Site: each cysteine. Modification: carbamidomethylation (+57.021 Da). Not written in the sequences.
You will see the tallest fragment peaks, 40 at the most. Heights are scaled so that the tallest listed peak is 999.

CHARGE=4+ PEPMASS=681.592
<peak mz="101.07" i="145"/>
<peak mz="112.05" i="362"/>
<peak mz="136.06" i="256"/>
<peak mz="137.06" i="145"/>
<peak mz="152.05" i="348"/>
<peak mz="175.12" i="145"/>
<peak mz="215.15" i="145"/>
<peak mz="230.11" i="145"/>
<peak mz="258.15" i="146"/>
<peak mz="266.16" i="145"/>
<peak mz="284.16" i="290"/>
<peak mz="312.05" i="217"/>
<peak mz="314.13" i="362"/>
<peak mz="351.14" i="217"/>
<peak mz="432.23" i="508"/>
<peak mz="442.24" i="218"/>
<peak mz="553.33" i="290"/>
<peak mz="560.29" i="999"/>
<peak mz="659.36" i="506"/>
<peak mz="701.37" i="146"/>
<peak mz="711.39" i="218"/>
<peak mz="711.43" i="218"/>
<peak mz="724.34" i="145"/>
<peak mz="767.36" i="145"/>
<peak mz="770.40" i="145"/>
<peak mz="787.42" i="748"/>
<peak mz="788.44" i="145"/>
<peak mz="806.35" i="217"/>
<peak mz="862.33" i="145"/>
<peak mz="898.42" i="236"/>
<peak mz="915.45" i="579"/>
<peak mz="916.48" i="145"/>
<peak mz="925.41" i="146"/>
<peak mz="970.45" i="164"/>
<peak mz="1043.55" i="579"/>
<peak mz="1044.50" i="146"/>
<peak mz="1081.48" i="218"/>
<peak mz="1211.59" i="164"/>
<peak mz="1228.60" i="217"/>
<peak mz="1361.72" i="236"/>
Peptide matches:
1. ASPVSLGVPSEATANNGQQQQVQEQR | 0.90
Mods: none | Theoretical neutral mass: 2722.3270 Da | Share of listed intensity explained: 31% | Backbone bonds with an ion: 7 of 25 | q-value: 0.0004 | Protein's organism: Escherichia coli | Measured neutral mass: 2722.339 Da | Stretches of unproven order: A1-S5, L6-V8, P9-N16, G17-Q19, V22-Q25
Peak assignments: 175.12 y1; 659.36 y5; 787.42 y6; 915.45 y7; 1228.60 y10; 442.24 b5; 711.39 b8; 898.42 y7-17; 1211.59 y10-17; 553.33 int PVSLGV

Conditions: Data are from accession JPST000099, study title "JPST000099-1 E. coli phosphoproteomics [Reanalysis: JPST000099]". Source organism: Escherichia coli. The sample: extract: phosphopeptide enrichment. The proteins were cleaved with trypsin. The mass spectrometer was TripleTOF 5600.